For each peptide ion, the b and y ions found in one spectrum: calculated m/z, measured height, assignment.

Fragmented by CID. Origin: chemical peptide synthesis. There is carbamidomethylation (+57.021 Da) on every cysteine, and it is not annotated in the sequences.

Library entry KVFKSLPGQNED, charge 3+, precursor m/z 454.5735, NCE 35
[
134.045,4.9 [y1+];
188.123,0.1 [b3++];
228.171,1.2 [b2+];
252.171,1.0 [b4++];
263.087,2.0 [y2+];
295.687,0.1 [b5++];
352.229,26.3 [b6++];
375.239,5.2 [b3+];
377.130,2.9 [y3+];
400.755,9.4 [b7++];
429.266,1.3 [b8++];
493.295,12.3 [b9++];
494.241,0.7 [y9++];
503.334,6.2 [b4+];
505.189,0.6 [y4+];
550.317,19.5 [b10++];
562.210,1.3 [y5+];
567.775,6.5 [y10++];
590.366,0.3 [b5+];
614.838,100.0 [b11++];
617.309,1.3 [y11++];
659.263,6.5 [y6+];
703.450,0.8 [b6+];
772.347,0.1 [y7+];
857.524,0.2 [b8+];
859.379,0.2 [y8+]
]

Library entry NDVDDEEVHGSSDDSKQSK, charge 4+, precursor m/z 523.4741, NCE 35
[
193.115,0.1 [y5+++];
230.077,8.3 [b2+];
231.457,1.2 [y6+++];
234.145,0.1 [y2+];
269.800,0.4 [y7+++];
289.169,6.0 [y5++];
329.146,7.9 [b3+];
346.682,1.7 [y6++];
346.828,1.7 [y10+++];
362.203,0.2 [y3+];
392.514,1.2 [y11+++];
404.196,0.1 [y7++];
425.537,2.9 [y12+++];
444.173,0.9 [b4+];
447.712,0.4 [y8++];
468.551,2.9 [y13+++];
490.298,0.6 [y4+];
491.228,1.1 [y9++];
511.566,4.7 [y14+++];
549.908,12.0 [y15+++];
559.199,0.5 [b5+];
577.231,0.3 [b16+++];
577.330,0.3 [y5+];
588.268,86.6 [y11++];
599.236,0.6 [b11++];
619.917,0.1 [b17+++];
621.273,100.0 [y17+++];
637.802,0.6 [y12++];
642.752,0.2 [b12++];
648.928,0.2 [b18+++];
659.615,5.3 [y18+++];
688.242,0.2 [b6+];
700.266,0.6 [b13++];
702.323,1.0 [y13++];
757.779,3.2 [b14++];
766.845,0.7 [y14++];
801.295,0.1 [b15++];
807.384,0.1 [y7+];
817.285,0.2 [b7+];
824.358,2.2 [y15++];
865.343,0.1 [b16++];
881.872,1.8 [y16++];
894.416,0.1 [y8+];
916.353,0.1 [b8+];
929.372,0.1 [b17++];
1038.470,0.1 [y10+];
1053.412,0.1 [b9+];
1197.465,0.1 [b11+];
1403.640,0.1 [y13+]
]

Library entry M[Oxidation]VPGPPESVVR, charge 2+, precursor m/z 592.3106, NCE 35
[
175.119,0.2 [y1+];
247.111,16.4 [b2+];
274.187,0.8 [y2+];
343.695,0.1 [y6++];
344.164,0.5 [b3+];
373.256,0.4 [y3+];
392.222,3.4 [y7++];
401.185,1.8 [b4+];
420.732,0.1 [y8++];
460.288,0.5 [y4+];
469.259,100.0 [y9++];
498.238,0.1 [b5+];
518.793,0.2 [y10++];
686.383,0.7 [y6+];
724.333,0.5 [b7+];
783.436,3.9 [y7+];
811.365,0.1 [b8+];
840.457,2.4 [y8+];
910.434,0.7 [b9+];
937.510,84.2 [y9+];
1009.502,1.2 [b10+];
1036.579,0.2 [y10+]
]

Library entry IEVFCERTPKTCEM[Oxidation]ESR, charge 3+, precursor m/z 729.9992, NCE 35
[
243.134,15.7 [b2+];
262.151,15.4 [y2+];
334.139,0.3 [y5++];
342.202,5.6 [b3+];
391.194,1.3 [y3+];
414.155,1.3 [y6++];
464.679,2.1 [y7++];
489.271,1.6 [b4+];
518.250,0.7 [b8++];
528.726,1.8 [y8++];
538.229,5.3 [y4+];
577.252,9.6 [y9++];
630.824,4.7 [b10++];
649.301,71.6 [b5+];
667.272,5.2 [y5+];
681.348,8.5 [b11++];
705.827,25.5 [y11++];
761.363,4.1 [b12++];
770.348,8.4 [y12++];
778.344,2.6 [b6+];
825.884,5.4 [b13++];
827.302,7.5 [y6+];
850.363,29.7 [y13++];
899.402,1.5 [b14++];
923.898,78.9 [y14++];
928.350,13.6 [y7+];
934.445,4.4 [b7+];
963.923,30.6 [b15++];
973.432,100.0 [y15++];
1007.439,4.1 [b16++];
1035.493,11.9 [b8+];
1037.953,27.3 [y16++];
1056.445,1.5 [y8+];
1132.546,0.2 [b9+];
1153.498,1.7 [y9+];
1254.545,0.4 [y10+];
1260.641,3.4 [b10+];
1361.688,0.2 [b11+];
1410.646,0.1 [y11+];
1521.719,0.7 [b12+];
1650.761,0.1 [b13+]
]

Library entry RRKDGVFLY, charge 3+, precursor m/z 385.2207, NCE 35
[
157.108,0.1 [b2++];
182.081,15.5 [y1+];
221.156,0.1 [b3++];
278.669,1.2 [b4++];
295.165,1.5 [y2+];
307.180,0.1 [b5++];
356.714,0.8 [b6++];
421.226,0.1 [y7++];
430.248,8.3 [b7++];
441.304,0.1 [b3+];
442.234,0.1 [y3+];
486.791,100.0 [b8++];
499.277,0.1 [y8++];
541.302,0.1 [y4+];
556.331,0.1 [b4+];
598.324,0.1 [y5+];
712.421,0.1 [b6+];
859.490,0.1 [b7+]
]

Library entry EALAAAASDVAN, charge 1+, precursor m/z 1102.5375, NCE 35
[
385.208,0.4 [b4+];
456.245,1.7 [b5+];
505.225,0.5 [y5+];
527.282,4.8 [b6+];
576.262,3.3 [y6+];
598.320,11.4 [b7+];
647.299,5.3 [y7+];
685.352,5.8 [b8+];
718.337,4.4 [y8+];
789.374,3.1 [y9+];
800.378,25.0 [b9+];
899.447,100.0 [b10+];
902.458,2.4 [y10+];
970.484,69.6 [b11+];
973.495,0.2 [y11+]
]

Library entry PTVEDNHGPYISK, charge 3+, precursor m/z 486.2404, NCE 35
[
147.113,1.1 [y1+];
174.118,0.1 [y3++];
199.108,8.2 [b2+];
234.145,3.7 [y2+];
298.176,1.7 [b3+];
304.176,0.2 [y5++];
347.229,1.5 [y3+];
397.177,14.2 [b7++];
401.216,10.5 [y7++];
425.688,11.2 [b8++];
427.219,3.9 [b4+];
458.238,38.3 [y8++];
474.215,5.7 [b9++];
510.292,0.9 [y4+];
515.751,6.8 [y9++];
542.246,25.5 [b5+];
555.746,6.6 [b10++];
580.273,14.2 [y10++];
607.345,13.2 [y5+];
612.288,8.6 [b11++];
629.807,100.0 [y11++];
655.804,11.2 [b12++];
656.289,11.2 [b6+];
664.366,27.6 [y6+];
680.331,74.9 [y12++];
793.348,0.3 [b7+];
801.425,1.4 [y7+];
850.369,0.8 [b8+];
915.468,0.8 [y8+];
1030.495,0.7 [y9+];
1110.485,0.8 [b10+];
1159.538,0.4 [y10+];
1223.569,0.2 [b11+]
]

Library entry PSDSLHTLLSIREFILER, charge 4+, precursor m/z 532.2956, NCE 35
[
175.119,7.1 [y1+];
185.092,6.5 [b2+];
300.119,6.8 [b3+];
304.162,1.4 [y2+];
319.151,20.5 [b6++];
321.519,0.1 [y7+++];
339.203,0.7 [y5++];
359.213,0.8 [y8+++];
369.674,18.3 [b7++];
387.151,2.2 [b4+];
388.224,0.7 [y9+++];
417.246,13.1 [y3+];
426.217,9.2 [b8++];
440.914,1.5 [b12+++];
481.775,0.9 [y7++];
482.759,5.8 [b9++];
483.928,2.5 [b13+++];
497.296,2.1 [y12+++];
500.235,4.4 [b5+];
526.275,3.7 [b10++];
530.330,0.3 [y4+];
542.982,7.8 [y13+++];
580.677,0.2 [y14+++];
581.833,16.3 [y9++];
582.817,19.8 [b11++];
608.340,1.8 [b16+++];
609.688,12.9 [y15+++];
637.294,6.6 [b6+];
638.375,65.3 [y10++];
648.030,31.9 [y16+++];
651.354,2.7 [b17+++];
660.867,0.7 [b12++];
677.398,100.0 [y5+];
694.917,44.4 [y11++];
738.342,1.0 [b7+];
745.440,59.9 [y12++];
798.923,3.3 [b14++];
806.441,3.1 [y6+];
813.970,2.9 [y13++];
851.426,0.7 [b8+];
855.465,3.7 [b15++];
870.512,0.2 [y14++];
914.028,1.5 [y15++];
962.542,0.3 [y7+];
964.510,0.1 [b9+];
976.528,0.1 [b17++]
]

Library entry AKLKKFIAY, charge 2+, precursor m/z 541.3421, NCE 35
[
182.081,12.7 [y1+];
200.139,15.3 [b2+];
221.163,0.1 [b4++];
253.118,17.9 [y2+];
285.210,0.5 [b5++];
313.223,10.2 [b3+];
321.186,0.1 [y5++];
358.745,0.9 [b6++];
366.202,1.3 [y3+];
385.234,1.0 [y6++];
415.287,25.0 [b7++];
441.318,16.1 [b4+];
441.776,16.1 [y7++];
450.805,100.0 [b8++];
505.823,14.0 [y8++];
513.271,2.9 [y4+];
569.413,6.1 [b5+];
641.366,18.6 [y5+];
716.482,6.7 [b6+];
769.461,26.1 [y6+];
829.566,33.5 [b7+];
882.545,49.1 [y7+];
900.603,11.3 [b8+];
1010.640,0.1 [y8+]
]

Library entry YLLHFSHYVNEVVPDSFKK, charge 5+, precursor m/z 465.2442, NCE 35
[
138.108,0.1 [y2++];
141.430,0.1 [y3+++];
147.113,1.1 [y1+];
208.783,0.1 [y5+++];
241.134,2.0 [y6+++];
255.158,9.3 [y4++];
264.152,1.4 [b4++];
274.157,1.8 [y7+++];
275.208,0.8 [y2+];
277.155,8.4 [b2+];
300.157,0.4 [b7+++];
307.180,1.6 [y8+++];
312.671,0.8 [y5++];
350.194,1.0 [y9+++];
354.512,2.2 [b8+++];
361.198,75.8 [y6++];
381.203,0.6 [b6++];
387.534,19.9 [b9+++];
390.239,0.5 [b3+];
410.732,73.7 [y7++];
421.231,1.3 [y11+++];
422.276,1.4 [y3+];
425.549,8.7 [b10+++];
449.732,7.3 [b7++];
460.266,0.2 [y8++];
501.586,8.7 [b12+++];
509.308,4.6 [y4+];
521.272,0.5 [y13+++];
524.787,3.2 [y9++];
527.298,1.9 [b4+];
534.609,4.4 [b13+++];
550.282,1.7 [y14+++];
566.959,2.4 [b14+++];
580.798,6.3 [b9++];
581.809,17.5 [y10++];
599.305,4.4 [y15+++];
605.302,1.3 [b15+++];
624.335,5.1 [y5+];
631.343,1.5 [y11++];
634.312,0.3 [b16+++];
637.819,26.4 [b10++];
644.992,0.6 [y16+++];
674.366,1.2 [b5+];
682.686,0.1 [y17+++];
683.335,0.1 [b17+++];
702.341,100.0 [b11++];
720.381,0.9 [y18+++];
721.388,25.1 [y6+];
726.034,0.3 [b18+++];
751.875,31.4 [b12++];
761.398,0.4 [b6+];
801.409,5.1 [b13++];
820.456,1.4 [y7+];
898.454,0.8 [y15++];
898.457,0.8 [b7+];
907.449,0.2 [b15++];
919.525,0.6 [y8+];
1023.526,0.1 [y17++];
1061.520,0.3 [b8+];
1160.589,0.8 [b9+];
1162.610,0.1 [y10+]
]

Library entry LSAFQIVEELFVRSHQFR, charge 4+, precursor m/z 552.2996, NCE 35
[
175.119,0.1 [y1+];
201.123,13.5 [b2+];
225.450,0.1 [y5+++];
272.160,1.4 [b3+];
277.484,0.6 [y6+++];
294.156,0.4 [y4++];
322.187,0.6 [y2+];
337.672,0.3 [y5++];
359.530,0.8 [y8+++];
397.224,3.3 [y9+++];
415.723,4.5 [y6++];
419.229,2.4 [b4+];
440.239,3.1 [y10+++];
450.246,1.1 [y3+];
465.257,6.5 [y7++];
483.253,5.0 [y11+++];
516.276,10.8 [y12+++];
538.791,31.2 [y8++];
547.287,0.5 [b5+];
595.333,11.0 [y9++];
596.657,16.7 [y14+++];
645.679,56.9 [y15+++];
660.372,32.1 [b6+];
674.337,1.5 [y5+];
678.027,0.3 [b17+++];
698.369,100.0 [y17+++];
724.376,63.1 [y11++];
759.440,2.5 [b7+];
773.910,31.2 [y12++];
810.443,0.2 [b14++];
830.438,20.0 [y6+];
830.452,20.0 [y13++];
878.973,0.1 [b15++];
888.483,0.7 [b8+];
894.481,9.7 [y14++];
1017.525,3.1 [b9+];
1130.609,0.5 [b10+]
]